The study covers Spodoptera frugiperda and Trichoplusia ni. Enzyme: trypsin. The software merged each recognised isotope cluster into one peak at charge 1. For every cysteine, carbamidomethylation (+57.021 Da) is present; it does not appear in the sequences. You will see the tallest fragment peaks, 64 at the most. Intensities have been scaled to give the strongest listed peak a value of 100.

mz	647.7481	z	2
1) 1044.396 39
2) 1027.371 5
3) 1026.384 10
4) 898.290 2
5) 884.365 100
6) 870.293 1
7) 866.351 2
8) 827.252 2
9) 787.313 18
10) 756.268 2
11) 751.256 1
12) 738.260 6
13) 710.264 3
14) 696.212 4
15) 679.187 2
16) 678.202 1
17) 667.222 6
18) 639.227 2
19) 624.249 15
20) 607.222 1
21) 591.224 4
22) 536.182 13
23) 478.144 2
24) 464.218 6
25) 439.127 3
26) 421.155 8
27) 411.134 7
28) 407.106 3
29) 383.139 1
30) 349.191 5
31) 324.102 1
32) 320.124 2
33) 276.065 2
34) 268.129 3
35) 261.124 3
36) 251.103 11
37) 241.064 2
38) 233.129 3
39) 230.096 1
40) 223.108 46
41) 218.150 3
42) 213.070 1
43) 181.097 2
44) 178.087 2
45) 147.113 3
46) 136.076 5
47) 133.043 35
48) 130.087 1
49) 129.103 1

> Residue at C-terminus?
Residue: lysine (K).

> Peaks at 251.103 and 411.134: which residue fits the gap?
The interval measures 160.031 and matches cysteine (C) with carbamidomethylation, residue mass 160.031.

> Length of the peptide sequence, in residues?
Number of residues: 10.

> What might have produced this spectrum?
SYCPYCDMAK (0.99)

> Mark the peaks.
147.113: y1
218.150: y2
349.191: y3
464.218: y4
624.249: y5
787.313: y6
884.365: y7
1044.396: y8
251.103: b2
411.134: b3
129.103: y1-18
130.087: y1-17
607.222: y5-17
866.351: y7-18
1026.384: y8-18
1027.371: y8-17
223.108: a2
383.139: a3
233.129: internal-PY-28
261.124: internal-PY
276.065: internal-CD
324.102: internal-YC
407.106: internal-CDM
421.155: internal-YCP
439.127: internal-YCD
478.144: internal-CDMA
536.182: internal-PYCD
667.222: internal-PYCDM
738.260: internal-PYCDMA
133.043: imm C(cam)
136.076: imm Y